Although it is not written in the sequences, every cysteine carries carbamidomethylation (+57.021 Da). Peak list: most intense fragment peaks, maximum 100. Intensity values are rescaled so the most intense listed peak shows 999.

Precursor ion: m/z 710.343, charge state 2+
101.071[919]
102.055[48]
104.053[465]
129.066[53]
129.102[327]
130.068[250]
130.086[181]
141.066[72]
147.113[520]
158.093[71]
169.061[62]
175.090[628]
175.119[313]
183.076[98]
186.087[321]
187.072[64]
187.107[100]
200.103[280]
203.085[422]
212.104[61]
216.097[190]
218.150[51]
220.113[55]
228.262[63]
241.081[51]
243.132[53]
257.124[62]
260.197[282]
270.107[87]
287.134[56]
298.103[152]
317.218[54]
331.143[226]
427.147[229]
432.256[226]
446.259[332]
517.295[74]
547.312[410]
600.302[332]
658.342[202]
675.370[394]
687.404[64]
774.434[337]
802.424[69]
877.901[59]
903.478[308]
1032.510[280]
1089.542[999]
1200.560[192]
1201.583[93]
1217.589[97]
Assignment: MAQGEEVQTGELK (prob. 99%)
Mods: none
Formula: C58H98N16O23S
Monoisotopic mass: 1418.6711 Da
Explained intensity: 77%
Cleavages seen: 10 of 12
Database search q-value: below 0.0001
Protein: DNA repair protein (MXAN_3572, Q1D6G1)
Residues: 1479-1491
Observed mass: 1418.671 Da
Order not fixed by the main ion series: M1-A2, G10-E11
Peak identities:
y10	1089.542
immonium Q	101.071
a2	175.090
y1	147.113
immonium M	104.053
b2	203.085
y5	547.312
y6	675.370
y7	774.434
y11-H2O++	600.302
y4	446.259
y1-H2O	129.102
QG internal	186.087
y8	903.478
y2	260.197
AQ internal	200.103
y9	1032.510
b3	331.143
y6-NH3	658.342
y1-NH3	130.086
y11	1217.589
QG-CO internal	158.093
GE internal	187.072
GE-H2O internal	169.061
AQG internal	257.124
QTG internal	287.134
EL internal	243.132
immonium E	102.055

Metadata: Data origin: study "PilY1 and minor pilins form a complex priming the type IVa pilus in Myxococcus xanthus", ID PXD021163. The biological source of the sample is Myxococcus xanthus DK 1622. Recorded for this sample: strain: DK1622 derivative. Proteolytic enzyme: trypsin. Data acquired on Q Exactive.